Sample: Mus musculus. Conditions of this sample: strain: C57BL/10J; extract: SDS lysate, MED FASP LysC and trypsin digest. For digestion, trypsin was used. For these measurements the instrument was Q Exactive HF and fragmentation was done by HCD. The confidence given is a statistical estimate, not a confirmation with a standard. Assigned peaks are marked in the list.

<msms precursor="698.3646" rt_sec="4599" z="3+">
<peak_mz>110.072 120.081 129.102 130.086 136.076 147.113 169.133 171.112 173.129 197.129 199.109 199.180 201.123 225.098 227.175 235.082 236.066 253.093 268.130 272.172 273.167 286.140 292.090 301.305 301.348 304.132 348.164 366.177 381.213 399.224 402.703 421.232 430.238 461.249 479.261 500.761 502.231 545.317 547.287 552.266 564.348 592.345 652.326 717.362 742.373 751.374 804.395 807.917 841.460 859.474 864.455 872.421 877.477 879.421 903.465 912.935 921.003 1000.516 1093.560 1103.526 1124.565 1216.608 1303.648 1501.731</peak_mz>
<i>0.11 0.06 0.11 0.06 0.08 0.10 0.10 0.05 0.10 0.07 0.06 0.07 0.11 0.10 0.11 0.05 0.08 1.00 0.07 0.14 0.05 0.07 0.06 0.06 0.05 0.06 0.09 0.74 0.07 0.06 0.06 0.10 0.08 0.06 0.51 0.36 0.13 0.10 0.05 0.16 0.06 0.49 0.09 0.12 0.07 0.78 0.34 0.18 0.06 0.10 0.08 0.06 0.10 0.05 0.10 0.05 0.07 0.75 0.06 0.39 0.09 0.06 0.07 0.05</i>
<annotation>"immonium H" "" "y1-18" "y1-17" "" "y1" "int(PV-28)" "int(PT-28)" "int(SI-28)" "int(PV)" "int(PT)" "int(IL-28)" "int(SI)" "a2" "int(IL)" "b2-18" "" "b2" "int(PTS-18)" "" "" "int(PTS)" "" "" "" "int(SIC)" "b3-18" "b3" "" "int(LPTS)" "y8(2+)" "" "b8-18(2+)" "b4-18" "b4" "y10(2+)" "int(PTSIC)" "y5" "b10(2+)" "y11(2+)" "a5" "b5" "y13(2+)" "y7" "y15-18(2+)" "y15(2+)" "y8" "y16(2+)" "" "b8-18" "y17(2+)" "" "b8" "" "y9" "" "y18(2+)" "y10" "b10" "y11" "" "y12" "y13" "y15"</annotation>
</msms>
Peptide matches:
1. DHILLPTSICPVSGDRQGGK	very strong
Modifications: none
Chemical formula: C89H149N27O29S
Precursor mass error: -0.7 ppm
Explained intensity: 89%
Backbone bonds with an ion: 13 of 19
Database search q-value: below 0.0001
Protein match: Diacylglycerol kinase gamma (Dgkg, Q91WG7)
Residues: 387-406
Organism: Mus musculus